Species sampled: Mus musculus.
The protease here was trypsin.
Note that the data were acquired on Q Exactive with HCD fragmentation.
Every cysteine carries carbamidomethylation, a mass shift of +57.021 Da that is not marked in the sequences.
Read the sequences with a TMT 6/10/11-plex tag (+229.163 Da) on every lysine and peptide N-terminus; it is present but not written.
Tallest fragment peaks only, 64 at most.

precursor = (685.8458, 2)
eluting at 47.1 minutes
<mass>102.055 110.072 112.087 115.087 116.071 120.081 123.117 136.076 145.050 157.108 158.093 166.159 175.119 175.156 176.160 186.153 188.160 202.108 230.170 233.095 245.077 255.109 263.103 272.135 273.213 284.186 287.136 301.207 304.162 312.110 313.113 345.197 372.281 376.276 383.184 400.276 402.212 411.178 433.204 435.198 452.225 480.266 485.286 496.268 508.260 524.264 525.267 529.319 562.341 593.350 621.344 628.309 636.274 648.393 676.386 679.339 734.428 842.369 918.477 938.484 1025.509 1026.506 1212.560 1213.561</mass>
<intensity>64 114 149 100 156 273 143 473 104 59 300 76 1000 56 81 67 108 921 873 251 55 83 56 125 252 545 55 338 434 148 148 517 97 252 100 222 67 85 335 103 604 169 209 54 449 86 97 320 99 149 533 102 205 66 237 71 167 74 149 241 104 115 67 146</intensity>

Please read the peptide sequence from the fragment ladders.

Precursor m/z = 685.8458, charge = 2+, neutral mass = 1369.677 Da.

y series (read from the C-terminus; start 19.018, water plus a proton):
y1 175.119: +156.101 = R
y2 304.162: +129.043 = E
y3 433.204: +129.042 = E
y ion 842.369: +409.165 = a gap, left open
Gap from the last y ion to MH+: 528.32 = a gap (could be L/I + W, after taking off the terminal +229.16, in either order)

b ladder, read from the N-terminal end, beginning with a proton (1.007):
b1 301.207: +300.200 = A with the terminal +229.16
b2 400.276: +99.069 = V
b3 529.319: +129.043 = E
b4 676.386: +147.067 = F
b6 938.484: +262.098 = a gap (could be D + F, or M + M, in either order)
Delta mass, final b ion to full peptide (MH+ minus water): 414.19 = a gap, left open

Result: AVEF<gap 262.098>EER, incomplete where a mass is shown.

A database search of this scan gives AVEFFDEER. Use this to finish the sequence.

The gap of 262.098 is FD, calculated 262.095.
The whole peptide comes to 1369.672 Da, against 1369.677 measured.

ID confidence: 99%
Marked peaks: 175.119 -> y1, 304.162 -> y2, 433.204 -> y3, 842.369 -> y6, 301.207 -> b1, 400.276 -> b2, 529.319 -> b3, 676.386 -> b4, 938.484 -> b6, 157.108 -> y1-H2O, 158.093 -> y1-NH3, 287.136 -> y2-NH3, 273.213 -> a1, 372.281 -> a2, 648.393 -> a4, 102.055 -> immonium E, 112.087 -> immonium R-NH3, 120.081 -> immonium F, 230.170 -> tag ion